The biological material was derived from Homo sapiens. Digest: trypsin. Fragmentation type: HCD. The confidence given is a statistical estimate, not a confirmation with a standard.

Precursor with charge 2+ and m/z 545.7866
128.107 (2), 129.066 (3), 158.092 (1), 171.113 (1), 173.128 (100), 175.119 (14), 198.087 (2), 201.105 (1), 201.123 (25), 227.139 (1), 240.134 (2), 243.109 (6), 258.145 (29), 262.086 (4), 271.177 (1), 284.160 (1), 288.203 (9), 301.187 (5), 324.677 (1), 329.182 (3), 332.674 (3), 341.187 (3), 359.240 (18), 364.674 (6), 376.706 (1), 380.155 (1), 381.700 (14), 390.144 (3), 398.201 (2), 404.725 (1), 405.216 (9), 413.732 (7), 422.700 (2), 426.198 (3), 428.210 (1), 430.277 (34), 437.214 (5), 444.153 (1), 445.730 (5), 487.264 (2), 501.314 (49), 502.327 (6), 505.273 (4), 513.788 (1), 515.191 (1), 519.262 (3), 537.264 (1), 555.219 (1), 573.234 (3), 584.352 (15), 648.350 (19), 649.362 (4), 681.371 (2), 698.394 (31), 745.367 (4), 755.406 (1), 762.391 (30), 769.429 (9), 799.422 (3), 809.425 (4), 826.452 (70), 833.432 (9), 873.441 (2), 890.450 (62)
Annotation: 173.13 = a2 | 826.45 = y9-CH4SO | 890.45 = y9 | 501.31 = y5 | 430.28 = y4 | 698.39 = y7-CH4SO | 762.39 = y7 | 258.15 = b3 | 201.12 = b2 | 648.35 = y6 | 359.24 = y3 | 584.35 = y6-CH4SO | 381.70 = y7++ | 175.12 = y1 | 769.43 = y8-CH4SO | 288.20 = y2 | 833.43 = y8 | 413.73 = y9-CH4SO++ | 243.11 = int. GAN | 445.73 = y9++ | 301.19 = a4 | 437.21 = y9-NH3++ | 262.09 = int. NM[Oxidation] | 745.37 = y7-NH3 | 390.14 = int. GANM[Oxidation] | 129.07 = int. GA | 426.20 = b5-NH3 | 329.18 = b4 | 573.23 = b6-NH3 | 240.13 = b3-H2O | 324.68 = y6++ | 513.79 = p-CH4SO++ | 158.09 = y1-NH3 | 271.18 = y2-NH3 | 171.11 = int. LG
Potential peptides:
1) SLGANM[Oxidation]AAALR (confidence 99%)
Mods: oxidation on M6
Molecular formula: C44H79N15O15S
Mass error: -1.3 ppm
Explained intensity: 89%
Bond coverage: 9 of 10
Source protein: Ferrochelatase, mitochondrial (FECH, P22830)
Location: 3-13
Organism: Homo sapiens
Order not shown by the fragments: S1-L2